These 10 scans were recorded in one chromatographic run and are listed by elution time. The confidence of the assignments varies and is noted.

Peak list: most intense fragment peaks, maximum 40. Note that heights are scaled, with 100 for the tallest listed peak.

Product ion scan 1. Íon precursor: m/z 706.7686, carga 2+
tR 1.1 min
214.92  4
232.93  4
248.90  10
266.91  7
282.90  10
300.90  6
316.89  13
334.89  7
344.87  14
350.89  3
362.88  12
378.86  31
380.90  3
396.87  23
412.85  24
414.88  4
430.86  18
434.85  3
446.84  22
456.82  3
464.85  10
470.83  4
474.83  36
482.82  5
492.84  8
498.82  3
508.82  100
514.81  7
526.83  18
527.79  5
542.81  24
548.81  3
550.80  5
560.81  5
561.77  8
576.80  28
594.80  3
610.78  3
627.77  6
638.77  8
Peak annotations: none made
Peptide matches: unassigned
Neutral mass: 1411.523 Da

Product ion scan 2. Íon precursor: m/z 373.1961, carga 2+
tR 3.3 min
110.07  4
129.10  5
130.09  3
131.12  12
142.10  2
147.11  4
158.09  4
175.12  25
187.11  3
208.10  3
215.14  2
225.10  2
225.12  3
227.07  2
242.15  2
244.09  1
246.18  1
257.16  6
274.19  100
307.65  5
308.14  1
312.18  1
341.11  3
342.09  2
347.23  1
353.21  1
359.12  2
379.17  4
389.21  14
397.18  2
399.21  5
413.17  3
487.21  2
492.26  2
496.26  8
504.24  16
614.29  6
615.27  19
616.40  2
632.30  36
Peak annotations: none made
Peptide matches: unknown
Neutral mass: 744.378 Da

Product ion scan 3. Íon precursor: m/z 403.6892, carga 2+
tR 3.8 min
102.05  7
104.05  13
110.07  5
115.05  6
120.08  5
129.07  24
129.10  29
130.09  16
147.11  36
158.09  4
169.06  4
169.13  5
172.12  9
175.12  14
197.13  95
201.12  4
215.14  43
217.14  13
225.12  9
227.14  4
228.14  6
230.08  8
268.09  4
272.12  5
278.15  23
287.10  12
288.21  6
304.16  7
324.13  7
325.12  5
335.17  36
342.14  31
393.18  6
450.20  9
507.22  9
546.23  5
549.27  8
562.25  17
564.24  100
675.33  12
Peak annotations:
m/z 102.05: a1
m/z 104.05: immonium M
m/z 115.05: internal-GG
m/z 129.10: y1-H2O
m/z 130.09: y1-NH3
m/z 147.11: y1
m/z 215.14: a2
m/z 225.12: b2-H2O
m/z 230.08: internal-GGD
m/z 278.15: y2
m/z 287.10: internal-GGDG
m/z 335.17: y3
m/z 450.20: y4
m/z 507.22: y5
m/z 546.23: y6-H2O
m/z 564.24: y6
Peptide matches: {"EIGGDGMK": "firm, 98%"}
Mass error: -0.2 ppm
Neutral mass: 805.364 Da
Residues whose order the peaks leave open: E1-I2

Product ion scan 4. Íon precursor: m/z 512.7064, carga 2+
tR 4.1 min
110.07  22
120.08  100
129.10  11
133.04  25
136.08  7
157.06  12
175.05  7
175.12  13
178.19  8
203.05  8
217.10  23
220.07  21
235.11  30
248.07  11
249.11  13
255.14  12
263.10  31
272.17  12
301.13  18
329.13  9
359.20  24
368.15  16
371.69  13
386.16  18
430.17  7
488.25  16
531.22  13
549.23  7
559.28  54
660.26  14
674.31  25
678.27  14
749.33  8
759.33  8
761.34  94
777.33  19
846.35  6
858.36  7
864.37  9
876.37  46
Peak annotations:
m/z 110.07: immonium H
m/z 133.04: a1
m/z 136.08: immonium Y
m/z 220.07: a2
m/z 248.07: b2
m/z 249.11: y2
m/z 329.13: b3-H2O
m/z 368.15: y3-H2O
m/z 386.16: y3
m/z 430.17: b7-H2O++
m/z 531.22: y4-H2O
m/z 549.23: y4
m/z 660.26: y5-H2O
m/z 678.27: y5
m/z 759.33: y6-H2O
m/z 777.33: y6
m/z 846.35: y7-H2O
m/z 864.37: y7
Peptide matches: {"C[Carbamidomethyl]SVEYHTE": "firm, 99%"}
Mass error: +1.4 ppm
Neutral mass: 1023.398 Da
Residues whose order the peaks leave open: T7-E8

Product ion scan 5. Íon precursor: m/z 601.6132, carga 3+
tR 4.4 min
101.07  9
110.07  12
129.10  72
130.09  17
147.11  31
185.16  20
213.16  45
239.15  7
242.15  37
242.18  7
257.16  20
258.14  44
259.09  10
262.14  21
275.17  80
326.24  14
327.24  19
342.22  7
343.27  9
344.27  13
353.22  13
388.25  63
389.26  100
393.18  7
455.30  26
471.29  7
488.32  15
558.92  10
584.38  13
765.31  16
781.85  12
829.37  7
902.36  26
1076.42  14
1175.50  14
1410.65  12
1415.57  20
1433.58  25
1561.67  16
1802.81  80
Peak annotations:
m/z 101.07: a2
m/z 110.07: immonium H
m/z 129.10: y1-H2O
m/z 130.09: y1-NH3
m/z 147.11: y1
m/z 242.15: b3
m/z 262.14: y2
m/z 353.22: b4-NH3
m/z 393.18: y3
m/z 558.92: y14+++
m/z 765.31: y6
m/z 829.37: y14-NH3++
m/z 902.36: y7
m/z 1076.42: y9
m/z 1175.50: y10
m/z 1410.65: b13
m/z 1415.57: y12-H2O
m/z 1433.58: y12
m/z 1561.67: y13
m/z 1802.81: p
Peptide matches: {"GALKEEVSSHDQEMDK": "firm, 99%"}
Mass error: +1.4 ppm
Neutral mass: 1801.818 Da
Residues whose order the peaks leave open: G1-A2, D11-E13

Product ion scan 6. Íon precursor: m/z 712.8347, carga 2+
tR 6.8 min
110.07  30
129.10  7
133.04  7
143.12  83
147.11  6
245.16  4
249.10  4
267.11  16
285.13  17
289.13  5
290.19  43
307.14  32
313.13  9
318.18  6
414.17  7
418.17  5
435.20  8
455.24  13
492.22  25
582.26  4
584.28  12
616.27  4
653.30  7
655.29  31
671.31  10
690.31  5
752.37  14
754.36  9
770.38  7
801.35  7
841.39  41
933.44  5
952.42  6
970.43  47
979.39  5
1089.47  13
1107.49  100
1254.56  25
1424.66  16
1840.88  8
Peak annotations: none made
Peptide matches: none found
Neutral mass: 1423.655 Da

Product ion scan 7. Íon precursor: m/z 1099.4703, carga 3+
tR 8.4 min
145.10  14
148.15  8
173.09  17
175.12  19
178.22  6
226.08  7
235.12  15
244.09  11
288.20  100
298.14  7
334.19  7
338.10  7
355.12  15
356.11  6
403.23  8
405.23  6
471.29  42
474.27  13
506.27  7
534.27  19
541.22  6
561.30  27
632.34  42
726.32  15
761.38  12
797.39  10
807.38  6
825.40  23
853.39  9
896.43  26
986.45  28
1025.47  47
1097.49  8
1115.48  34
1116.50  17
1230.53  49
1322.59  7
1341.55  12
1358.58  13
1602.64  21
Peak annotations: none made
Peptide matches: no confident match
Neutral mass: 3295.389 Da

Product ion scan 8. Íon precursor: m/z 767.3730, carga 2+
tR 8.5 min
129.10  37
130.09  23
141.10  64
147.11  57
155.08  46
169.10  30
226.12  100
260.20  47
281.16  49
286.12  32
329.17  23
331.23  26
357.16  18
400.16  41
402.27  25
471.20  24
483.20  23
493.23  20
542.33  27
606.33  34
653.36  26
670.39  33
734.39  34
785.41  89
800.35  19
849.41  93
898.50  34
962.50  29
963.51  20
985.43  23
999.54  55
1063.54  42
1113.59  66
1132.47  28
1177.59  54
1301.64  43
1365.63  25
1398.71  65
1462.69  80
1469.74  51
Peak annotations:
m/z 129.10: y1-H2O
m/z 130.09: y1-NH3
m/z 141.10: a2
m/z 147.11: y1
m/z 155.08: internal-PG
m/z 169.10: b2
m/z 226.12: b3
m/z 260.20: y2
m/z 286.12: internal-PGM
m/z 329.17: a4
m/z 331.23: y3
m/z 357.16: b4
m/z 400.16: internal-PGMN
m/z 402.27: y4
m/z 471.20: b5
m/z 542.33: y6-CH4SO
m/z 606.33: y6
m/z 670.39: y7-CH4SO
m/z 734.39: y7
m/z 785.41: y8-CH4SO
m/z 800.35: b8
m/z 849.41: y8
m/z 898.50: y9-CH4SO
m/z 962.50: y9
m/z 985.43: b10
m/z 999.54: y10-CH4SO
m/z 1063.54: y10
m/z 1113.59: y11-CH4SO
m/z 1132.47: b11
m/z 1177.59: y11
m/z 1301.64: y13-CH4SO
m/z 1398.71: y14-CH4SO
m/z 1462.69: y14
Peptide matches: {"APGMNTIDQGM[Oxidation]AALK": "firm, 99%"}
Mass error: -0.8 ppm
Neutral mass: 1532.731 Da
Residues whose order the peaks leave open: none

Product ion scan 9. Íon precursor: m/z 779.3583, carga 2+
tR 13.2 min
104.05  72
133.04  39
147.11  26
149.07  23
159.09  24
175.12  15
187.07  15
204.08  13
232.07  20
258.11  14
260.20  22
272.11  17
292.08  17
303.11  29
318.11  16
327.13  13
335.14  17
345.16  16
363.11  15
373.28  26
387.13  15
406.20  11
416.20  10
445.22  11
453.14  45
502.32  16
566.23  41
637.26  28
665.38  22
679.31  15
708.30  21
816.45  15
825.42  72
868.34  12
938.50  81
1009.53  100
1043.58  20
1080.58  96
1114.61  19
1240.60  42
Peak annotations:
m/z 104.05: immonium M
m/z 133.04: immonium C(cam)
m/z 147.11: y1
m/z 187.07: b2
m/z 204.08: internal-C[Carbamidomethyl]A-CO
m/z 232.07: internal-C[Carbamidomethyl]A
m/z 260.20: y2
m/z 292.08: internal-MC[Carbamidomethyl]
m/z 303.11: internal-C[Carbamidomethyl]AA
m/z 318.11: b3
m/z 345.16: internal-ALC[Carbamidomethyl]
m/z 363.11: internal-MC[Carbamidomethyl]A
m/z 373.28: y3
m/z 406.20: internal-YEI
m/z 453.14: internal-C[Carbamidomethyl]YE
m/z 502.32: y4
m/z 566.23: internal-LC[Carbamidomethyl]YE
m/z 665.38: y5
m/z 825.42: y6
m/z 938.50: y7
m/z 1009.53: y8
m/z 1080.58: y9
m/z 1240.60: y10
Peptide matches: {"ADMC[Carbamidomethyl]AALC[Carbamidomethyl]YEILK": "firm, 99%"}
Mass error: -1.1 ppm
Neutral mass: 1556.702 Da
Residues whose order the peaks leave open: A1-D2

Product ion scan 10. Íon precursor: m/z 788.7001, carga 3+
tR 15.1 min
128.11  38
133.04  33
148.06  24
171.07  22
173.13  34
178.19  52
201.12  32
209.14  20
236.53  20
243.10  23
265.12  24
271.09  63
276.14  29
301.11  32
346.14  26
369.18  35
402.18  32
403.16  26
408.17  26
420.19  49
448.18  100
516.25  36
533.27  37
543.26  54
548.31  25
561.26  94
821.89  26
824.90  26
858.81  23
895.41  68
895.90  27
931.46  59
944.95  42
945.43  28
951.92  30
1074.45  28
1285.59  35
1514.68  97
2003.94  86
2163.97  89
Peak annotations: none made
Peptide matches: unknown
Neutral mass: 2363.078 Da

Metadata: Protein cleavage by trypsin. Acquired on Orbitrap Fusion Lumos.